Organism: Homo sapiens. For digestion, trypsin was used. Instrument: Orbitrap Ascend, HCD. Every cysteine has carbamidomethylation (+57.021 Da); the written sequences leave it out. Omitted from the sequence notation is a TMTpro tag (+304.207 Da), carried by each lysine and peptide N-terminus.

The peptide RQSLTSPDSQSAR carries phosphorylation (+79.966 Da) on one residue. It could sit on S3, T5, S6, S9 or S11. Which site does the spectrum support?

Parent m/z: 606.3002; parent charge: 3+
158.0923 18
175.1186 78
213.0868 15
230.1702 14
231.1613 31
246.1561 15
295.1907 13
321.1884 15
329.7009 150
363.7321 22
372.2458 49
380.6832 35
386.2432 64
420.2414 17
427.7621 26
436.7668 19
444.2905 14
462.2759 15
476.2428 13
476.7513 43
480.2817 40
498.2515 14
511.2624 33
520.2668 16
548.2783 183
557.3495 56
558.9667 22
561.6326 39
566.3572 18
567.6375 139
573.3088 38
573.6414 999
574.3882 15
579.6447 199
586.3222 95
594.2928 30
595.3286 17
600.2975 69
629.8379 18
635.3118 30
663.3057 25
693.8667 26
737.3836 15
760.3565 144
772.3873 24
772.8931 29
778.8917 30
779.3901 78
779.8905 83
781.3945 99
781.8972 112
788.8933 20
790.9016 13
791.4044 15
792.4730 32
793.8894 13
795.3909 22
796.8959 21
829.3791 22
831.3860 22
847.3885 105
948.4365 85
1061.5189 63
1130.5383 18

The assignment to S3 agrees with y9 at 948.4365 and y10 at 1061.5189, while the assignment to T5 does not. What is seen for y8 at 847.3885, y9 at 948.4365 and y10 at 1061.5189 fits S3 and does not fit S6. The modification must be on S3, not on S9, to fit y5 at 548.2783, y7 at 760.3565 and y8 at 847.3885. The modification is located at S3, i.e. RQS(+79.97)LTSPDSQSAR.

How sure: 0.99
Annotation: 158.0923 is y1-NH3; 175.1186 is y1; 213.0868 is int. PD; 231.1613 is b1²⁺; 246.1561 is y2; 295.1907 is b2²⁺; 329.7009 is b3-H3PO4²⁺; 380.6832 is y7²⁺; 386.2432 is b4-H3PO4²⁺; 436.7668 is b5-H3PO4²⁺; 476.7513 is b5-H2O²⁺; 480.2817 is b6-H3PO4²⁺; 520.2668 is b6-H2O²⁺; 548.2783 is y5; 573.6414 is precursor-H3PO4³⁺; 586.3222 is b8-H3PO4²⁺; 600.2975 is precursor-H2O³⁺; 629.8379 is b9-H3PO4²⁺; 635.3118 is b8²⁺; 663.3057 is y6; 693.8667 is b10-H3PO4²⁺; 737.3836 is b11-H3PO4²⁺; 760.3565 is y7; 829.3791 is y8-H2O; 847.3885 is y8; 948.4365 is y9; 1061.5189 is y10; 1130.5383 is y11-H3PO4